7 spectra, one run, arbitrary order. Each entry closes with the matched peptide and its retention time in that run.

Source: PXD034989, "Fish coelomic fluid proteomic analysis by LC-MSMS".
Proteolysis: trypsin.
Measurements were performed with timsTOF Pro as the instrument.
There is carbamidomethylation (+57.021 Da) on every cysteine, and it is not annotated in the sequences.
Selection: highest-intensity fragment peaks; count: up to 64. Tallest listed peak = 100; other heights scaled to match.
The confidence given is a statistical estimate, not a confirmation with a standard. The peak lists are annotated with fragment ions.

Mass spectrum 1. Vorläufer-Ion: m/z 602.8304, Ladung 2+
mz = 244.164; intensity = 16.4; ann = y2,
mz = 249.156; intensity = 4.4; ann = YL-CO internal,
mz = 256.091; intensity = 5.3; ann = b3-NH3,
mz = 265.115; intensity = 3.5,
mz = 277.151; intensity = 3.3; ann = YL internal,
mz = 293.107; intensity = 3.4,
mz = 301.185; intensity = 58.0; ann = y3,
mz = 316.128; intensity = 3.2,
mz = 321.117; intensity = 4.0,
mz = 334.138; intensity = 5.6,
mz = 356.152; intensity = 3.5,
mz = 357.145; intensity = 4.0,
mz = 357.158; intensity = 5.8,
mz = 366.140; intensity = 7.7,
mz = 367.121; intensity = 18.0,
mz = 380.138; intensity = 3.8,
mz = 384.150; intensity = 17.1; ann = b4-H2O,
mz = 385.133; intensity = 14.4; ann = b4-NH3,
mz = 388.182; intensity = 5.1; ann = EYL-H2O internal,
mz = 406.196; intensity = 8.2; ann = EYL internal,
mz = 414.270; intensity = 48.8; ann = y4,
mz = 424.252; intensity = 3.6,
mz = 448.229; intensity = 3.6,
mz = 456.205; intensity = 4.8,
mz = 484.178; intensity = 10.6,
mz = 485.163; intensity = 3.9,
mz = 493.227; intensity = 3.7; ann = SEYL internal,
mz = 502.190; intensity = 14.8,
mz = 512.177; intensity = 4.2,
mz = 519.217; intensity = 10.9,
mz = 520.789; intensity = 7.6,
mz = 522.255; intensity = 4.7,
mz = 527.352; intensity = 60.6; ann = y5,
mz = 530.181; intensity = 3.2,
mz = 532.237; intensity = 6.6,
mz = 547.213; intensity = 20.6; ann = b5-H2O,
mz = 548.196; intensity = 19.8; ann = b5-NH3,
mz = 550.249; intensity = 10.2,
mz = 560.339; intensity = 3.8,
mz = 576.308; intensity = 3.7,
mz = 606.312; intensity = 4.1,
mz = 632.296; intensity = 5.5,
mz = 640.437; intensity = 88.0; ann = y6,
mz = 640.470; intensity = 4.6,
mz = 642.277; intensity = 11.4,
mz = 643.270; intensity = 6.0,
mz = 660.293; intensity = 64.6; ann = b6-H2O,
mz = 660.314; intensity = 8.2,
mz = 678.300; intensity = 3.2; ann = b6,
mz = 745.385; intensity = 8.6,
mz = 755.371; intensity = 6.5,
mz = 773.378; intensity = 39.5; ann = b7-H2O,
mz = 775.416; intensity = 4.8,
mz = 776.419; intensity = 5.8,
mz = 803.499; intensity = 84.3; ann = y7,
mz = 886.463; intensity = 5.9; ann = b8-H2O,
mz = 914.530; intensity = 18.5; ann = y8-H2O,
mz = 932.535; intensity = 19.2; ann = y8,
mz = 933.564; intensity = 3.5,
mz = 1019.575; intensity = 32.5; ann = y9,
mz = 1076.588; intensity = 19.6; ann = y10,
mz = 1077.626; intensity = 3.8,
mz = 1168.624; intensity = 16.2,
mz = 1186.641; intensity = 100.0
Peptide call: QGSEYLIIGPK (99%)
Retention time: 49.7 min

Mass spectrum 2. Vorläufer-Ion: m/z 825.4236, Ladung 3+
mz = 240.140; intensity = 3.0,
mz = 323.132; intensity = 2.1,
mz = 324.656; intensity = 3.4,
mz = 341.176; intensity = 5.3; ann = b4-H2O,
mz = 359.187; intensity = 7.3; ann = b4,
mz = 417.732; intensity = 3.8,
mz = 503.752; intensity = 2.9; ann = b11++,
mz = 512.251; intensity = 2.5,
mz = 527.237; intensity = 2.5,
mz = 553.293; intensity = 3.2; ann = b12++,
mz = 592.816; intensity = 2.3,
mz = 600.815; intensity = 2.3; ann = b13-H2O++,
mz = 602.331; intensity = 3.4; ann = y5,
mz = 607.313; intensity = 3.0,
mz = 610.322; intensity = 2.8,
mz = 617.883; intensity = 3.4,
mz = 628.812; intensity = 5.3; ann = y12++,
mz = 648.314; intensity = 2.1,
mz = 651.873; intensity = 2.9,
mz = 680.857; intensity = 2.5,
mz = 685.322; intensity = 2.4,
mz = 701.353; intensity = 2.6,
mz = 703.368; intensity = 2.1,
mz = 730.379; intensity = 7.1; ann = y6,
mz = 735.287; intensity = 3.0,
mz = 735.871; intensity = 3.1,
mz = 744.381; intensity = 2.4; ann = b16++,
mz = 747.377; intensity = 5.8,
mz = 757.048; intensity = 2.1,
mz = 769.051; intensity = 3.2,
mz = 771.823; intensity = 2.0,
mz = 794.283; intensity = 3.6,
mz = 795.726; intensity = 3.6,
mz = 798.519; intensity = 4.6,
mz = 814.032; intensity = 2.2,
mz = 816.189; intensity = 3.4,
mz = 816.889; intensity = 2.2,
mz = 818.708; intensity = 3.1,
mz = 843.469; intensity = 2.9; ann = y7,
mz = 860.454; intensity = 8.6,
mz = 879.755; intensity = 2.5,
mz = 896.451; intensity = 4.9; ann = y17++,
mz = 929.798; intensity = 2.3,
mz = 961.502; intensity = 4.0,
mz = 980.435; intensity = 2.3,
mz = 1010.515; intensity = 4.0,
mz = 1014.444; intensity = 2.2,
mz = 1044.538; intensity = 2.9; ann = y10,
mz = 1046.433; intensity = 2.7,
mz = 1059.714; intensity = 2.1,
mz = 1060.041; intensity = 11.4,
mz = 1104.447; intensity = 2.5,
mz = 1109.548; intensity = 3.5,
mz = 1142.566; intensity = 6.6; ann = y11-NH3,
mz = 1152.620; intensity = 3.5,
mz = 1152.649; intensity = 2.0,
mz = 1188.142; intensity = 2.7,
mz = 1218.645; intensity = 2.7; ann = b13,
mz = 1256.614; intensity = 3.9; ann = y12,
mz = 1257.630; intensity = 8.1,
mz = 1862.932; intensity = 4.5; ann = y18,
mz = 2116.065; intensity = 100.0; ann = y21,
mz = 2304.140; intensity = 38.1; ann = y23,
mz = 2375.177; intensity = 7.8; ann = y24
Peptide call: VASTPGVAEGHVLPDGGSLQLGQER (99%)
Retention time: 59.3 min

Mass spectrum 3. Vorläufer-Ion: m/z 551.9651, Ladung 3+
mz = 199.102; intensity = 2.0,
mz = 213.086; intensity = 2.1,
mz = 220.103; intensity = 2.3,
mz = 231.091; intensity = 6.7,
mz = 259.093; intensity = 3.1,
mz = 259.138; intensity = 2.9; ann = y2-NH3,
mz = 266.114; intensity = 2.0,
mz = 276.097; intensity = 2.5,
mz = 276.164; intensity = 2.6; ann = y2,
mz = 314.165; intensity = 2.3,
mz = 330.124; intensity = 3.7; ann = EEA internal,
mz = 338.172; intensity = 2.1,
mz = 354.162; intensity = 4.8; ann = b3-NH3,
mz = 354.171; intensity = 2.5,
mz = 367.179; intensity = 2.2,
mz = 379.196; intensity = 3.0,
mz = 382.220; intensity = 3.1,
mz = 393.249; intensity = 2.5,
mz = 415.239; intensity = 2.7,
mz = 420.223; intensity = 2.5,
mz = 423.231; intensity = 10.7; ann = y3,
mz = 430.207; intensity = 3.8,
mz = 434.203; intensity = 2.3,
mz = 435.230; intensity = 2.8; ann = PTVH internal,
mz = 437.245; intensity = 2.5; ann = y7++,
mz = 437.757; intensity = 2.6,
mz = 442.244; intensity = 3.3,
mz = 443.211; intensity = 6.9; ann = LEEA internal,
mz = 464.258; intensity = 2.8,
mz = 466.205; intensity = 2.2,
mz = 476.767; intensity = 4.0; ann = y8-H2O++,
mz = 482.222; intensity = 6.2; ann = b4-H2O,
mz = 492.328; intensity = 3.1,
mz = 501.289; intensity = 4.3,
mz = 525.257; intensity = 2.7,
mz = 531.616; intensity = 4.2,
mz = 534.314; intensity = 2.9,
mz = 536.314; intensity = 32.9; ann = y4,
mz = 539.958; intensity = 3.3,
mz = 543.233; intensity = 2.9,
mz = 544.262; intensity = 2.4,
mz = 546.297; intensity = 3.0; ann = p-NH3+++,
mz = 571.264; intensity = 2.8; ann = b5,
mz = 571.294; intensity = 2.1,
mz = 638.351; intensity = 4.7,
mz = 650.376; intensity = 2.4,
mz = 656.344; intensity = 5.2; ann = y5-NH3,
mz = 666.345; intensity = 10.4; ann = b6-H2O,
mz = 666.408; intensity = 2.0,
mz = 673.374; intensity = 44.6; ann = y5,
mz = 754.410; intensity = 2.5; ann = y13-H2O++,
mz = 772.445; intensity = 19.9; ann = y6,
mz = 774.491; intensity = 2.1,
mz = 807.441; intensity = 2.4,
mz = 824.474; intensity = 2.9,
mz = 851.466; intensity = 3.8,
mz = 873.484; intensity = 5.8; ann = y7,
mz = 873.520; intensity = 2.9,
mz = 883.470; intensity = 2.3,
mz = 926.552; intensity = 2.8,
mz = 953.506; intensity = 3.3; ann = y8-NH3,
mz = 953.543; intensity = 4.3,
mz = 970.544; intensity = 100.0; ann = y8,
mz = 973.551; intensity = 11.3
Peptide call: QLEEAIPTVHLFTR (99%)
Retention time: 69.3 min

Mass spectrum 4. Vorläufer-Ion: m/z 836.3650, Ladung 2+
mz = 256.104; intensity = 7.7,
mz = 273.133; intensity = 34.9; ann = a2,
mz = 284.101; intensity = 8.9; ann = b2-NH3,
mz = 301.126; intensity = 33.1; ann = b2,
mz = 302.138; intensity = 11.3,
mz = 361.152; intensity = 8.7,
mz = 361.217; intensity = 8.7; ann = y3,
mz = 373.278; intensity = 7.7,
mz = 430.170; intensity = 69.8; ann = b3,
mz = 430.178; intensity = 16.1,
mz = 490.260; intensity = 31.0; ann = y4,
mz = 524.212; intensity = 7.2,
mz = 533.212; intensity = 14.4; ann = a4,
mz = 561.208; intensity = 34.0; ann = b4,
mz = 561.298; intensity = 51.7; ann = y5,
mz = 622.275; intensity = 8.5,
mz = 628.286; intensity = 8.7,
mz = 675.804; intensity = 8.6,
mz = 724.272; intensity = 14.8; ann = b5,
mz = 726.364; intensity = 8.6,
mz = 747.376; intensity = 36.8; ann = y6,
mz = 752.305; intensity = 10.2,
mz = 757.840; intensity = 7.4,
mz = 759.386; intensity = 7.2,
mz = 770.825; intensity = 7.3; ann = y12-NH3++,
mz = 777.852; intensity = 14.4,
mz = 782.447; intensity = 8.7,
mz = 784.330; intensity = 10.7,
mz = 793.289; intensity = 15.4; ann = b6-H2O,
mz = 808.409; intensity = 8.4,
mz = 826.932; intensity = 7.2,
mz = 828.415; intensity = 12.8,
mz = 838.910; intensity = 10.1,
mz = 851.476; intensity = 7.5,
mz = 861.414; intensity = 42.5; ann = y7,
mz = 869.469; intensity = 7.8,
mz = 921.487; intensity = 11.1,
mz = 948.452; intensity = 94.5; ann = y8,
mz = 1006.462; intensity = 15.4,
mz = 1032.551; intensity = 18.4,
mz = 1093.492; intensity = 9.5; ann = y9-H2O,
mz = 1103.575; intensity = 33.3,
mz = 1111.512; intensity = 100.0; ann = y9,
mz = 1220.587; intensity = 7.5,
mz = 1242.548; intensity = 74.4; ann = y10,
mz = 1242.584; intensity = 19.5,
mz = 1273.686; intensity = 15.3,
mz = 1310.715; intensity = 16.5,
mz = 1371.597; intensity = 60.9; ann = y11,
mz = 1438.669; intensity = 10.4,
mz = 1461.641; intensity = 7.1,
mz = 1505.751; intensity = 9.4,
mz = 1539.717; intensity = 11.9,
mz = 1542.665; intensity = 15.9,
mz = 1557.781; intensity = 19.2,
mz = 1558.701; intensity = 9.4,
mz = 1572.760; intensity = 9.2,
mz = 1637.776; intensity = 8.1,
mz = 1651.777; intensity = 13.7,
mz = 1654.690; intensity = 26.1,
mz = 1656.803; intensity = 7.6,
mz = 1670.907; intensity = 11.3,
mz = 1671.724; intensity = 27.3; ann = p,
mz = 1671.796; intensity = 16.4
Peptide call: NWEMYSNWAESVR (99%)
Retention time: 71.6 min

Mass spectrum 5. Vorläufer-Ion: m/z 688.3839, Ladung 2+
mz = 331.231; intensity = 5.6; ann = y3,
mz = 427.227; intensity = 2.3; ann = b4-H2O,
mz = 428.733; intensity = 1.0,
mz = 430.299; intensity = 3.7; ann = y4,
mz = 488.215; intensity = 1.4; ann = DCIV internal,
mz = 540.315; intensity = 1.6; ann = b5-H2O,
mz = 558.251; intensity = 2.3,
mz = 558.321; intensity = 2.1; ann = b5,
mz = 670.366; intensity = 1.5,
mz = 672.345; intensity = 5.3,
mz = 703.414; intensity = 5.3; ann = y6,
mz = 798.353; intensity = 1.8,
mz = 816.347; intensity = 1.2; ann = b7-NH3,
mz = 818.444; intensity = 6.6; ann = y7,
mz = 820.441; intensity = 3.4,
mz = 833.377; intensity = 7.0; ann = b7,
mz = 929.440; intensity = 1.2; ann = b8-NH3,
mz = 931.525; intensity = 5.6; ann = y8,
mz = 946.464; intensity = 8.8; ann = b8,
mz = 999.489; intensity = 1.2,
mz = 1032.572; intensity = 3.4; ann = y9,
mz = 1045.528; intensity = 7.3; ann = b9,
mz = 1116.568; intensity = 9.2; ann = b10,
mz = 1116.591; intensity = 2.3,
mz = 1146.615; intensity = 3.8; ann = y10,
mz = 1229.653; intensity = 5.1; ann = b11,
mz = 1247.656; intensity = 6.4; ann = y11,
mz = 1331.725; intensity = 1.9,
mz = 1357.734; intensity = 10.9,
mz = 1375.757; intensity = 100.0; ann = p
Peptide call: KTNTIDCIVAIK (99%)
Retention time: 42.0 min

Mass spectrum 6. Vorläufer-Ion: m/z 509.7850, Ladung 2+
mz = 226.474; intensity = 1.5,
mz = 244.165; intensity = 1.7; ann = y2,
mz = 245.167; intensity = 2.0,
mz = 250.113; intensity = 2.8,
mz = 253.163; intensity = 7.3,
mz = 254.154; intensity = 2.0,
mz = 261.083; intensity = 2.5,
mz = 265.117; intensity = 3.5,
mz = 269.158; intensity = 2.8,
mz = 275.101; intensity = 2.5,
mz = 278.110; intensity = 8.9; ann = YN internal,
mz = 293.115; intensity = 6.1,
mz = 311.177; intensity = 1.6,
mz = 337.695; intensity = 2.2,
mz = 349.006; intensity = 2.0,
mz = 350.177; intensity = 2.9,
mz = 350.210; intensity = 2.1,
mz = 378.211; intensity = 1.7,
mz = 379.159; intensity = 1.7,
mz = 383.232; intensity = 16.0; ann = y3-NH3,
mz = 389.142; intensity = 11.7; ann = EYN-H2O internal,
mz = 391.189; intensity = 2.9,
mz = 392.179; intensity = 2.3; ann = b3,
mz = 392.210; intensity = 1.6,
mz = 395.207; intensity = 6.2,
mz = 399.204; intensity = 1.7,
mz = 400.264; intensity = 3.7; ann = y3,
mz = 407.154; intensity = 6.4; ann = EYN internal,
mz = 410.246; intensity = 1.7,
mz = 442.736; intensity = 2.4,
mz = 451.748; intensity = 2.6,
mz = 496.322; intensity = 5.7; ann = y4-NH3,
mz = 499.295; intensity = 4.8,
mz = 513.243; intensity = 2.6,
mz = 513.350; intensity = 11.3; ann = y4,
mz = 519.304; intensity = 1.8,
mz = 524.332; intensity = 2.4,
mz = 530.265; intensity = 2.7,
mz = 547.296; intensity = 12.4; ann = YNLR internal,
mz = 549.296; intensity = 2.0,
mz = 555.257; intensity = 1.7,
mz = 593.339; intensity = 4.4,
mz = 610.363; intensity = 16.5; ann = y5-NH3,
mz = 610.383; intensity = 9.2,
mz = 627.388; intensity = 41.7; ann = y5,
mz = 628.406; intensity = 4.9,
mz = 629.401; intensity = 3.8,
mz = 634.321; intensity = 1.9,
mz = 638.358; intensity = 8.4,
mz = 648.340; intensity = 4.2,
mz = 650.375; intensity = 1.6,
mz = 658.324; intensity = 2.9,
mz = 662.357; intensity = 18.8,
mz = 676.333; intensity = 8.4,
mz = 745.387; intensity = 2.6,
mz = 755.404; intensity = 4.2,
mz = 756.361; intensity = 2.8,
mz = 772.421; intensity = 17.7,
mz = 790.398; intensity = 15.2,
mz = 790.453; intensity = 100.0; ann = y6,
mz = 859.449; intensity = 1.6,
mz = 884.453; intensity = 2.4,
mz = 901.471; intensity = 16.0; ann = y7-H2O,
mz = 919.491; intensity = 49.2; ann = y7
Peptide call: VEYNLRPK (99%)
Retention time: 14.5 min

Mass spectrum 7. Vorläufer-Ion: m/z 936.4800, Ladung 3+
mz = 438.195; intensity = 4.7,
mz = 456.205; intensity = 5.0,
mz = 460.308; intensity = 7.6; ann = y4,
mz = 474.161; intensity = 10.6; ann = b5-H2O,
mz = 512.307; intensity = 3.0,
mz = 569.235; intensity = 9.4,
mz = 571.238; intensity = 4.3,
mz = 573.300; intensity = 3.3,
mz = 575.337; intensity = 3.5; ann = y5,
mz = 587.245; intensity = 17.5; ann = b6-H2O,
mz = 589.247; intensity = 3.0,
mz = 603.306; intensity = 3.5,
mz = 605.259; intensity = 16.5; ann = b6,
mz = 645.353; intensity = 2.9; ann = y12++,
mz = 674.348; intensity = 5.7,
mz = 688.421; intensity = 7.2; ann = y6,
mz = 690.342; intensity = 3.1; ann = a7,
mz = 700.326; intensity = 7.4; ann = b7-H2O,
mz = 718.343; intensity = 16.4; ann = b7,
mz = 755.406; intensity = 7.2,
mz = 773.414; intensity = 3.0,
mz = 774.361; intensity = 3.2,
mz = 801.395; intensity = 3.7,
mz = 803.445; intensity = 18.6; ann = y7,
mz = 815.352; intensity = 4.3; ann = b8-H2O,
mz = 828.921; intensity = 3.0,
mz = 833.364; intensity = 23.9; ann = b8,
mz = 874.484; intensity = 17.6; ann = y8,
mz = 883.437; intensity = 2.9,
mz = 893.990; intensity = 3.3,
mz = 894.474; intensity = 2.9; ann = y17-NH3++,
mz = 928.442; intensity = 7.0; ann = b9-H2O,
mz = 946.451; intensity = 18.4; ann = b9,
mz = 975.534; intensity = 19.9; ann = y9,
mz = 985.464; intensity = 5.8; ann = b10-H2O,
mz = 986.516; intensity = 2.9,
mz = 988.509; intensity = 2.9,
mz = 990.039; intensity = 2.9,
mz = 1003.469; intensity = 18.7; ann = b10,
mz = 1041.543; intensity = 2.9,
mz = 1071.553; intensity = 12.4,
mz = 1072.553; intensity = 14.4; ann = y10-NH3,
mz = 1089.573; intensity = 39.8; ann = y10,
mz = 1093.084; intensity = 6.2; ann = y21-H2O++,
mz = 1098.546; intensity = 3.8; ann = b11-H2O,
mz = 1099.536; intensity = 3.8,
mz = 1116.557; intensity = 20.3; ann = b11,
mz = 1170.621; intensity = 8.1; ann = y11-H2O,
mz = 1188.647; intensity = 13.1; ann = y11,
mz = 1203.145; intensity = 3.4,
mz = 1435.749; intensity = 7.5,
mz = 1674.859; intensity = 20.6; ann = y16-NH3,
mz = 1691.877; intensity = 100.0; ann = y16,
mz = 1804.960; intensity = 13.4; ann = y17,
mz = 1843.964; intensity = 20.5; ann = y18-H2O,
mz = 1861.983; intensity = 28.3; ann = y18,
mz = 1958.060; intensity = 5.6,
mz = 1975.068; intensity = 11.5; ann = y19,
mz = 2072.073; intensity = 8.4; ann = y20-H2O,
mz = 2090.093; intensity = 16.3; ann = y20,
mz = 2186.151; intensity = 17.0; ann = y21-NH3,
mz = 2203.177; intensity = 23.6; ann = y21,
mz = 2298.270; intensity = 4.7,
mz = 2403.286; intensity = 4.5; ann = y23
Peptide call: DASMSILDIGLPTGFTVNTADLDLLSK (99%)
Retention time: 100.1 min